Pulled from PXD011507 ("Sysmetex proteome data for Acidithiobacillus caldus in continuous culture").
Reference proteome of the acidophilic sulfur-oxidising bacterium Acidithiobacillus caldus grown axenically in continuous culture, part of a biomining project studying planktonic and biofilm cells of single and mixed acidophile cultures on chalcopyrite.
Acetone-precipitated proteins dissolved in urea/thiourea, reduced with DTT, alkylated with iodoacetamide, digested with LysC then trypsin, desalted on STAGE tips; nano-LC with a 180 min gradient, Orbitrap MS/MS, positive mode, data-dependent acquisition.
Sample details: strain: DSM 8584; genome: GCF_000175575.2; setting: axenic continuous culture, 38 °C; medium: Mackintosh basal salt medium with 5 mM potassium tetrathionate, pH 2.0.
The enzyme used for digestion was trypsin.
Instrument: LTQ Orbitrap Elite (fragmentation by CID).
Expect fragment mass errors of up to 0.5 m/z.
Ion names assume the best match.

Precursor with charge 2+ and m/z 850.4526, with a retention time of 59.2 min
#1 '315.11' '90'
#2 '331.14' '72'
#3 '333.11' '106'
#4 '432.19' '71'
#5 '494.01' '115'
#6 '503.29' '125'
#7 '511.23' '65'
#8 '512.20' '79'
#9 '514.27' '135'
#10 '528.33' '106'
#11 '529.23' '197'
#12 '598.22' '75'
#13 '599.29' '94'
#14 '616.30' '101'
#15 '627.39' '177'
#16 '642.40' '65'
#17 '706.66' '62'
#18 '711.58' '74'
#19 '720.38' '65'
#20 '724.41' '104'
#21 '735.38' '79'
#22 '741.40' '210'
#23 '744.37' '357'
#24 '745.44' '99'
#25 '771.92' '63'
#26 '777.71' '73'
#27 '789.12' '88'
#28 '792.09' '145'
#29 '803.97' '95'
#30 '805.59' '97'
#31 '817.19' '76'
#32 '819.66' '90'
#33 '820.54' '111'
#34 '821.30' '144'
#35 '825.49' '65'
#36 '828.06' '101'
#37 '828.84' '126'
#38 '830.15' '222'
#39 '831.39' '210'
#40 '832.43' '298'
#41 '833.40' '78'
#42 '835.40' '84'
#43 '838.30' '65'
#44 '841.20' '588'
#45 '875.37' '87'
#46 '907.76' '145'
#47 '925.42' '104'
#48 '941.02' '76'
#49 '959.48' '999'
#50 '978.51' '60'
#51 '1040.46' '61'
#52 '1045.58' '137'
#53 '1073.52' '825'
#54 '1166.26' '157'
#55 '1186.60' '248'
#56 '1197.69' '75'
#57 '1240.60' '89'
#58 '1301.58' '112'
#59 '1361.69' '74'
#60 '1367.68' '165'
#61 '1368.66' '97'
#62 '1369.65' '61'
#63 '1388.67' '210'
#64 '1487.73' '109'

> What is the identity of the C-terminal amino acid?
K, that is, lysine.

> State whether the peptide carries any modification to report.
No, nothing to report.

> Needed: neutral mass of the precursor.
1698.891 Da, obtained as 2 × (m/z − 1.00728).

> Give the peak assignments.
333.11 y3
432.19 y4
503.29 y5
616.30 y6
959.48 y9
1073.52 y10
1186.60 y11
1301.58 y12
1388.67 y13
1487.73 y14
744.37 y14 2+
514.27 b5
627.39 b6
741.40 b7
1197.69 b11
1367.68 b13
315.11 y3-H2O
528.33 y10-H2O 2+
642.40 y12-H2O 2+
735.38 y14-H2O 2+
724.41 b7-NH3
820.54 b8-H2O
599.29 y6-NH3 or a6
841.20 p-H2O 2+
1368.66 b13 13C

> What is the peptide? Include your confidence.
IVVSDINPDMLAVGEK (very high)